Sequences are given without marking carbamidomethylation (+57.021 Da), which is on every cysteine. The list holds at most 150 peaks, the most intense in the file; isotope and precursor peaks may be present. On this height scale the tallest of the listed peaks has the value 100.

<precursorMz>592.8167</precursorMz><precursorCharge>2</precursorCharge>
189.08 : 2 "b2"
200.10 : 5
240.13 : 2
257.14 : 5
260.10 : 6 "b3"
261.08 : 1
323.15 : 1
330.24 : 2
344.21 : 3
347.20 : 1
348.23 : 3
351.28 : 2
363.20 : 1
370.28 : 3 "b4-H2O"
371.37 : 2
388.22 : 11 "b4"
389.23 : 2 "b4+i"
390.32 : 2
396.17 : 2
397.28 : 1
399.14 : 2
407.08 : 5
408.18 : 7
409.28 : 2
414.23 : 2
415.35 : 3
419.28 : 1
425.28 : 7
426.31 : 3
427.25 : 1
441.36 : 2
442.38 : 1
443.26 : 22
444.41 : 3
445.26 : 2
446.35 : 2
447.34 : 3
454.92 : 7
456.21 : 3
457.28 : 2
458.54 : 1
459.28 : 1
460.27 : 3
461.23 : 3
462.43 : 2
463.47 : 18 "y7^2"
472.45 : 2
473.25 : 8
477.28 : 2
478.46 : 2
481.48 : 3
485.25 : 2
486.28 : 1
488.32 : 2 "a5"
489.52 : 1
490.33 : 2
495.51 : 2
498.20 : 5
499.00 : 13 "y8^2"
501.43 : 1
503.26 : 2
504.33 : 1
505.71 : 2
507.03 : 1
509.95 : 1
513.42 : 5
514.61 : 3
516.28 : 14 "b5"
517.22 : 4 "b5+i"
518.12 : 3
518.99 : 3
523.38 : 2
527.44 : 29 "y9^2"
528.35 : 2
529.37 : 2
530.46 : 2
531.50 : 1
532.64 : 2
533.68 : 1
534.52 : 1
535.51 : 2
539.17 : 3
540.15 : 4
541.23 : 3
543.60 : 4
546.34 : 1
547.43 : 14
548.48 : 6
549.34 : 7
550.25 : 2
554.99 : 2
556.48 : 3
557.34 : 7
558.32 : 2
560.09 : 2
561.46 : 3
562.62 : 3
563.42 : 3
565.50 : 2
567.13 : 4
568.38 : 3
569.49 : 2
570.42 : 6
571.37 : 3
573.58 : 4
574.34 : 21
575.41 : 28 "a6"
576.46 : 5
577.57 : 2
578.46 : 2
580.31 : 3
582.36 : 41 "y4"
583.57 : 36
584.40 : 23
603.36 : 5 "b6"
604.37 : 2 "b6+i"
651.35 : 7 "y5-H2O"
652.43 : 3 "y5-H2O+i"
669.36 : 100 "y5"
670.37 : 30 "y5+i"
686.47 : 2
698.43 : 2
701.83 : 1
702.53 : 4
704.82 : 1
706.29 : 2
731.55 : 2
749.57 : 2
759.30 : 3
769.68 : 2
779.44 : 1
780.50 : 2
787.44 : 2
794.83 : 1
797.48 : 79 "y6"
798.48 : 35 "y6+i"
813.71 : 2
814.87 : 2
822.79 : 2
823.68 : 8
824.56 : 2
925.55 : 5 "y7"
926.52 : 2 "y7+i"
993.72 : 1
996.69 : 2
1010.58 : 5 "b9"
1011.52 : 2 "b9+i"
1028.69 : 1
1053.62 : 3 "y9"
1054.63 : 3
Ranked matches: {"MGAKKSPFYR": 0.99}
Modifications: none | Error: +1.4 ppm | Intensity explained: 51% | Backbone bonds with an ion: 7 of 9 | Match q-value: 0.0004 | Protein match: Small ribosomal subunit protein bS16 (rpsP, P21474) | Protein positions: 10-19 | Taxon: Bacillus subtilis | Observed mass: 1183.619 Da | Order not fixed by the main ion series: P7-Y9

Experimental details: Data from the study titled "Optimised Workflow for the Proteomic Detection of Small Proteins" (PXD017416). The sample was taken from Bacillus subtilis subsp. subtilis str. 168. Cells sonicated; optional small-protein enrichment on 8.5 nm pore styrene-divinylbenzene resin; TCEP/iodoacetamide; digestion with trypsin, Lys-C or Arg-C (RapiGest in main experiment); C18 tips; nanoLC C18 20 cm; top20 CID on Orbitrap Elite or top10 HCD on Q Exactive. Experimental condition: strain: 168 trp+; material: cells (intracellular proteins); extract: Arg-C digest; method: LTQ Orbitrap Elite, CID. Cleaved with trypsin. Fragment ions were generated by CID. Fragments were measured at unit resolution, so match them within 0.5 m/z.